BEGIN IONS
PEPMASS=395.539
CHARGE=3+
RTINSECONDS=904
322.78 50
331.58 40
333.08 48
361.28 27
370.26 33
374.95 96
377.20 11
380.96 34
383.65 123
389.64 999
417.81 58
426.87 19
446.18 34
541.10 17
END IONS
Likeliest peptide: SSHQTPTLSAR
Certainty: probable
Molecular formula: C48H81N17O18; Calculated mass: 1183.5945 Da; Matched intensity: 74%; Bond coverage: 3 of 10; Measured neutral mass: 1183.595 Da; Stretches of unproven order: S1-T5, P6-T7, S9-R11
Matched peaks:
322.78  y6++
333.08  y3+
370.26  b7++
389.64  p-H2O+++
446.18  y4+
541.10  b5+

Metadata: Recorded for this sample: run type: standard; material: synthetic tryptic peptide pool. Spectra were recorded on Orbitrap Fusion ETD using CID fragmentation. MS2 resolution: low (0.5 m/z tolerance). The sample consists of synthetic peptides.